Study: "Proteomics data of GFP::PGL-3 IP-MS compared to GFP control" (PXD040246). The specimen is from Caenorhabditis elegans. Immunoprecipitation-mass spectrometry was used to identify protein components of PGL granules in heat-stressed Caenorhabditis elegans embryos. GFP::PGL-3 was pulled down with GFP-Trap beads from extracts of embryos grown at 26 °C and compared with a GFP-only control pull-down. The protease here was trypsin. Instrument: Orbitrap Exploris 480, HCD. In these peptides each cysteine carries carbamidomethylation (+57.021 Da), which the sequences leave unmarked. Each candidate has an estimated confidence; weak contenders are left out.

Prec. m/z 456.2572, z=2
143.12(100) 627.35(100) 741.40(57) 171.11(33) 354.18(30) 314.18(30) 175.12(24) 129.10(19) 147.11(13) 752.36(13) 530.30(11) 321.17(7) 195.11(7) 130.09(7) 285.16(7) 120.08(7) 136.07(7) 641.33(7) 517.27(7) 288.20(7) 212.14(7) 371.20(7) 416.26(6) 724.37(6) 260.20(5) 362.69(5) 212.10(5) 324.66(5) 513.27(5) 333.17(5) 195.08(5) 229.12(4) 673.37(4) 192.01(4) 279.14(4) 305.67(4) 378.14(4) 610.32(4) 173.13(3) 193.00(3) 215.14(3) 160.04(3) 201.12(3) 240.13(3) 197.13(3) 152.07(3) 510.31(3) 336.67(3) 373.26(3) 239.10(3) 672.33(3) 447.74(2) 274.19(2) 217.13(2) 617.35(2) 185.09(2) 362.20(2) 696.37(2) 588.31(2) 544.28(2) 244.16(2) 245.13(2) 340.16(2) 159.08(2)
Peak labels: 175.12: y1 +R, 288.20: y2 +L, 416.26: y3 +Q, 530.30: y4 +N, 627.35: y5 +P, 314.18: y5++, 741.40: y6 +N, 371.20: y6++, 171.11: b2 +GI, 285.16: b3 +N, 513.27: y4-NH3, 610.32: y5-NH3, 305.67: y5-NH3++, 724.37: y6-NH3, 362.69: y6-NH3++, 143.12: a2, 447.74: precursor-NH3++, 212.10: int. NP, 340.16: int. PNQ
Candidate: GINPNQLR, 99%
Formula: C38H66N14O12
Precursor mass error: +1.5 ppm
Bonds covered: 6 of 7
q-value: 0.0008
Species: Caenorhabditis elegans
Precursor neutral mass: 910.500 Da
Order not shown by the fragments: G1-I2